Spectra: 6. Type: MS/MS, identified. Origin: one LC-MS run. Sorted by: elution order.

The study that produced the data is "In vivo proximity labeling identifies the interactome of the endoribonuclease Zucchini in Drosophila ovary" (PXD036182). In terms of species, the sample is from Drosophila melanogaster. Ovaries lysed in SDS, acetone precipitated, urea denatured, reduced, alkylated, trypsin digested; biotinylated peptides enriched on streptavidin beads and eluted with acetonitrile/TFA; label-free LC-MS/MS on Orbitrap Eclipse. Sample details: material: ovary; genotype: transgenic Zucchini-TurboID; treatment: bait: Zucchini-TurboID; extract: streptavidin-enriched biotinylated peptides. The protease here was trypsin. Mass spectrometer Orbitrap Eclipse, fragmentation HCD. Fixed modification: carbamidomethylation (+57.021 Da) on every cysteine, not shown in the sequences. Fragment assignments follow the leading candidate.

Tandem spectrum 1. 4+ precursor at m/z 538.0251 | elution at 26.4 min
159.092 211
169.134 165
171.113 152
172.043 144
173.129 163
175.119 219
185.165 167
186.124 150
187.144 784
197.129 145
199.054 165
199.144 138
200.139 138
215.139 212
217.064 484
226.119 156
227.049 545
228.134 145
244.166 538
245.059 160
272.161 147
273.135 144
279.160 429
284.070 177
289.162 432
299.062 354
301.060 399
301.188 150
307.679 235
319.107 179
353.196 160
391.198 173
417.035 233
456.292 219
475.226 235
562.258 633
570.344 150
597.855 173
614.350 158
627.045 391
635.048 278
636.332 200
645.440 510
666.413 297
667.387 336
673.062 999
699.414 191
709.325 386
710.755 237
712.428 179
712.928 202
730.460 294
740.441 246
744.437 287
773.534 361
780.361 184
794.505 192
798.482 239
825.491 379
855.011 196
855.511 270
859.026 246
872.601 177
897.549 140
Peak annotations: y(1) = 175.119 | y(2) = 289.162 | y(4) = 475.226 | y(5) = 562.258 | y(6) = 709.325 | y(7) = 780.361
Possible identities: {"RFEGHTKDVLSVAFSADNR": 0.90}

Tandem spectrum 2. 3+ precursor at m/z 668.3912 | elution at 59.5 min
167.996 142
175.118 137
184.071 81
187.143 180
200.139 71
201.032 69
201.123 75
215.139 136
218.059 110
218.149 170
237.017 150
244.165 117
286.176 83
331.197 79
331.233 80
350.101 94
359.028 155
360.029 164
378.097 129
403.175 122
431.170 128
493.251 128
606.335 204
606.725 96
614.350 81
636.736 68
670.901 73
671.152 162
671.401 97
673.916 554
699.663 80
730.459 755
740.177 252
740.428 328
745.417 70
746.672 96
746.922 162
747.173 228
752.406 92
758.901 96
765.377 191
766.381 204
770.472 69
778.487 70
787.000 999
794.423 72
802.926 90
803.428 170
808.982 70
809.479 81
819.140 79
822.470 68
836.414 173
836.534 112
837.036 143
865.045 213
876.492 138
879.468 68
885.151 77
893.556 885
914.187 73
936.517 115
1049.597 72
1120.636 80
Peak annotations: y(1) = 175.118 | b(2) = 218.059 | a(5) = 403.175 | b(5) = 431.170 | y(12)^2+ = 673.916 | y(13)^2+ = 730.459 | y(14)-NH3^2+ = 778.487 | y(14)^2+ = 787.000 | y(15)^2+ = 836.534 | y(15)^2+ isotope = 837.036 | y(16)^2+ = 865.045 | y(17)^2+ = 893.556
Possible identities: {"GCGGVIIGSAVSFLILKRR": 0.90}

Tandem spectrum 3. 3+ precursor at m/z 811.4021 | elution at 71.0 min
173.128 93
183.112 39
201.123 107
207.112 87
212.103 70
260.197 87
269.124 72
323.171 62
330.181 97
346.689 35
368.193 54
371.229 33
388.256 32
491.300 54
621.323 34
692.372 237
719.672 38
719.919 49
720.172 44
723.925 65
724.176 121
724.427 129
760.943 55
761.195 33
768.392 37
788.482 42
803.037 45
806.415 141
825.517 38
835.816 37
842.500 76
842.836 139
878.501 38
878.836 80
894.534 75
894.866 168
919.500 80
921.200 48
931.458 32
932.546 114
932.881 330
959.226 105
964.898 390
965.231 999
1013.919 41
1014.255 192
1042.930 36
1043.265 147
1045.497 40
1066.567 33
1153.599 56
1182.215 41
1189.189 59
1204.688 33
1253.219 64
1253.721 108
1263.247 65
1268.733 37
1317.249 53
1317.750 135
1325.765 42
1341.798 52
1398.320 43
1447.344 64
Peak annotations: y(6)^2+ = 346.689 | b(5) = 621.323 | y(6) = 692.372 | b(6) = 768.392 | y(7) = 806.415 | y(8) = 919.500 | b(7) = 931.458 | b(8) = 1045.497 | y(9) = 1066.567 | y(10) = 1153.599
Possible identities: {"KYSEIFYNFSSFLNPGSIYR": 0.90}

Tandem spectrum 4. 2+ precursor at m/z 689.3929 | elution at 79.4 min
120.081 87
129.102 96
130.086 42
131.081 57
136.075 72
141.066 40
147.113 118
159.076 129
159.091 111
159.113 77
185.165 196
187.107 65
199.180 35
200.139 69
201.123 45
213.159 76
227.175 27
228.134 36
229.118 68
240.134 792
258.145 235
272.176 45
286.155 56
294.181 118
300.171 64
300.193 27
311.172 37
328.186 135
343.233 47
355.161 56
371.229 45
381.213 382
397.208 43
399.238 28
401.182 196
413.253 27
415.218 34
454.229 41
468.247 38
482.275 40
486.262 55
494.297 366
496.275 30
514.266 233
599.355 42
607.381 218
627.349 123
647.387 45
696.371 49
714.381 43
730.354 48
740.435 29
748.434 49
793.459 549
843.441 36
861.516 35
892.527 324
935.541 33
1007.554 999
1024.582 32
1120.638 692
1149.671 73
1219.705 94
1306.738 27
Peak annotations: imm(F) = 120.081 | y(1)-H2O = 129.102 | y(1)-NH3 = 130.086 | a(2) = 131.081 | b(2)-H2O = 141.066 | y(1) = 147.113 | b(2) = 159.076 | imm(W) = 159.091 | internal SV-CO = 159.113 | internal VI-CO = 185.165 | internal SV = 187.107 | internal IL-CO = 199.180 | internal LS = 201.123 | internal VI = 213.159 | internal IL = 227.175 | internal ID = 229.118 | b(3)-H2O = 240.134 | b(3) = 258.145 | internal WI-CO = 272.176 | internal VW = 286.155 | y(2) = 294.181 | internal WI = 300.171 | internal SVI = 300.193 | internal VID = 328.186 | a(4) = 343.233 | b(4) = 371.229 | y(3) = 381.213 | internal VWI = 399.238 | internal DVW = 401.182 | internal WIL = 413.253 | internal SVID = 415.218 | b(5)-H2O = 468.247 | y(4) = 494.297 | internal IDVW = 514.266 | y(5) = 607.381 | y(6) = 793.459 | y(7) = 892.527 | y(8) = 1007.554 | y(9) = 1120.638 | y(10) = 1219.705 | y(11) = 1306.738
Possible identities: {"ASVIDVWILSFK": 0.99}

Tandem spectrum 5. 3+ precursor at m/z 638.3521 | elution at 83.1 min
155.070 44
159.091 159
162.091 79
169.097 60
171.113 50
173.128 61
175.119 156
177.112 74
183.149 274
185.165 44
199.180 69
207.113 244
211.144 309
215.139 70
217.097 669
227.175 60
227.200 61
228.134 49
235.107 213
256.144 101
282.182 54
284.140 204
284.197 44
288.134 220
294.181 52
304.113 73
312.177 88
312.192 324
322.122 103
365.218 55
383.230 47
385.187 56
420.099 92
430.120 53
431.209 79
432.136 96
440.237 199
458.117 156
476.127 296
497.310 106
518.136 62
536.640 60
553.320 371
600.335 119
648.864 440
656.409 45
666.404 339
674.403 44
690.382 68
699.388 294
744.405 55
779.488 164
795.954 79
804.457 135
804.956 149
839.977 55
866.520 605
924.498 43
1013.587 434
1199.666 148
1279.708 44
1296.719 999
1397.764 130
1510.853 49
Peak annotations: imm(W) = 159.091 | internal AP = 169.097 | y(1) = 175.119 | internal PL-CO = 183.149 | internal LI-CO = 199.180 | a(2) = 207.113 | internal PL = 211.144 | internal LT = 215.139 | b(2)-H2O = 217.097 | internal LI = 227.175 | b(2) = 235.107 | internal PW-CO = 256.144 | internal APL = 282.182 | internal PW = 284.140 | b(3)-H2O = 288.134 | internal PLT-H2O = 294.181 | y(2) = 312.177 | internal PLT = 312.192 | internal APLT = 383.230 | b(4)-H2O = 385.187 | internal PWF = 431.209 | y(3) = 440.237 | y(13)^3+ = 536.640 | y(4) = 553.320 | y(9)^2+ = 600.335 | y(10)^2+ = 648.864 | y(5) = 666.404 | y(11)-H2O^2+ = 690.382 | y(11)^2+ = 699.388 | internal PWFSLI = 744.405 | y(6) = 779.488 | y(13)^2+ = 804.457 | y(13)^2+ isotope = 804.956 | y(14)^2+ = 839.977 | y(7) = 866.520 | y(8) = 1013.587 | y(9) = 1199.666 | y(10) = 1296.719 | y(11) = 1397.764 | y(12) = 1510.853
Possible identities: {"FSAPLTPWFSLILQHR": 0.99}

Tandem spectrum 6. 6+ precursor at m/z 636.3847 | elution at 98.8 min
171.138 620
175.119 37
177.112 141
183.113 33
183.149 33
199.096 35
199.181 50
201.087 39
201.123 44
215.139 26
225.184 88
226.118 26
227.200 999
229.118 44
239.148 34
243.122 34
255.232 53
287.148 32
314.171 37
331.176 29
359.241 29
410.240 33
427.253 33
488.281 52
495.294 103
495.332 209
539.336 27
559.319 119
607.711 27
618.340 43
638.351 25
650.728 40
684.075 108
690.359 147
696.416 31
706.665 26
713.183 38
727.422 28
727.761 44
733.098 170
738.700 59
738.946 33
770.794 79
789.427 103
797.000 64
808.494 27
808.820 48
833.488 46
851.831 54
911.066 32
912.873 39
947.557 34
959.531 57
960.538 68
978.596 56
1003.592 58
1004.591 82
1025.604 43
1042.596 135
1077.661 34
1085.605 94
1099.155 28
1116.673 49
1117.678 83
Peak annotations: y(1) = 175.119 | a(2) = 201.123 | b(2) = 229.118 | b(10)^2+ = 539.336 | y(17)^3+ = 684.075 | y(18)^3+ = 733.098 | y(19)^3+ = 770.794 | y(13)^2+ = 797.000 | y(20)^3+ = 808.494 | y(23)^3+ = 912.873 | b(9) = 978.596 | y(17)^2+ = 1025.604 | b(10) = 1077.661
Possible identities: {"LDIINKAPLVLAELLFTENIIKDVQKNRPLLLR": 0.90}